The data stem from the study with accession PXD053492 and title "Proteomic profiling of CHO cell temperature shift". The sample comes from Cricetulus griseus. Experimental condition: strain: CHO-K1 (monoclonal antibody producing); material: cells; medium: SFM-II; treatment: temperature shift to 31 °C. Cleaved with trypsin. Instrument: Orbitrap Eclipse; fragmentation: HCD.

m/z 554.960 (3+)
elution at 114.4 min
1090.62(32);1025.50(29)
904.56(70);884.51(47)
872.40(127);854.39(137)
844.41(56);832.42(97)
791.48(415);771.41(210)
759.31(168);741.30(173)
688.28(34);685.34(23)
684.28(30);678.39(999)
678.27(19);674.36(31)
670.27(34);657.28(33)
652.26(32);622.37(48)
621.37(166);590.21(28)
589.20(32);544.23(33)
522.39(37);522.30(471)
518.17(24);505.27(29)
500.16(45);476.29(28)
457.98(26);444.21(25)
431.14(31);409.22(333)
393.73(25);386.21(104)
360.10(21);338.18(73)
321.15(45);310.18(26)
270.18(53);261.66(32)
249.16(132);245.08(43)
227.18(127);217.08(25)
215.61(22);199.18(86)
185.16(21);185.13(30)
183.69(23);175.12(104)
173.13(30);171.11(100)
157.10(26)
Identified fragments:
  157.10 internal GV
  171.11 b2+
  175.12 y1+
  185.13 internal AI
  199.18 internal II-CO
  217.08 internal TD
  227.18 internal II
  245.08 internal DE
  261.66 y4++
  270.18 internal IGV
  321.15 y2-NH3+
  338.18 y2+
  360.10 internal DED
  409.22 y3+
  431.14 internal DEDA
  444.21 b5+
  505.27 y4-NH3+
  522.30 y4+
  621.37 y5+
  670.27 b7-H2O+
  678.39 y6+
  688.28 b7+
  741.30 b8-H2O+
  759.31 b8+
  791.48 y7+
  854.39 b9-H2O+
  872.40 b9+
  904.56 y8+
  1090.62 y10+
Candidates, best first: {"GLGTDEDAIIGVLAYR": "99%"}
Cleavages seen: 12 of 15; From protein: Annexin (Anxa4, A0A8C2LTE8); Residues: 29-44; Measured neutral mass: 1661.858 Da; Residues the ladder does not order: G1-L2, G3-D5